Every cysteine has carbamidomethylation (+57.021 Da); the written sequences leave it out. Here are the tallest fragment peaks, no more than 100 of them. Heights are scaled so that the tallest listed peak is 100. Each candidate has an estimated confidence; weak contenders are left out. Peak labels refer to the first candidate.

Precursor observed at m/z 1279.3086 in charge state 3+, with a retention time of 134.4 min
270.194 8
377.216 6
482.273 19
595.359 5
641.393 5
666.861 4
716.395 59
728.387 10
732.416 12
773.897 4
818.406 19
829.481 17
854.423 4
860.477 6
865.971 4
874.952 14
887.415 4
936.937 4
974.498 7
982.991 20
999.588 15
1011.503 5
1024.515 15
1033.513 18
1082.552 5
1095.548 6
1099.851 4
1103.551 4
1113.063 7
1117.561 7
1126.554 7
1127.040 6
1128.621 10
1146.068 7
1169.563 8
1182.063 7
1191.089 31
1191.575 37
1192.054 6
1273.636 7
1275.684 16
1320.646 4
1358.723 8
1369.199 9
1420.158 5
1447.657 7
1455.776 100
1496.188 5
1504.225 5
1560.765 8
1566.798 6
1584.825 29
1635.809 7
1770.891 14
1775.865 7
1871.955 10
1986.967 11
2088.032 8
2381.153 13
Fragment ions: 377.22 y3, 716.40 y6, 829.48 y7, 999.59 y9, 1128.62 y10, 1358.72 y12, 1455.78 y13, 728.39 y13++, 1584.83 y14, 1770.89 y15, 1871.96 y16, 1986.97 y17, 2088.03 y18, 270.19 b2, 482.27 b4, 595.36 b5, 732.42 b6, 860.48 b7, 1275.68 b11, 666.86 b12++, 1635.81 b15, 818.41 b15++, 874.95 b16++, 982.99 b18++, 1033.51 b19++, 1126.55 b20++, 2381.15 b21, 1191.09 b21++, 1504.23 b27++, 1560.77 b28++, 1566.80 y14-H2O, 1024.52 b19-H2O++, 1117.56 b20-H2O++, 1182.06 b21-H2O++, 1273.64 prec-NH3+++
Peptide candidates:
1. RIPDLHQNTSIGSTDITDTWEPTEEGLLPLETTR - 99%
Modifications: none
Formula: C165H263N45O60
Calculated monoisotopic mass: 3834.8912 Da
Explained intensity: 77%

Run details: Taxon: Arabidopsis thaliana. The protease here was trypsin. The spectra were recorded on Q Exactive.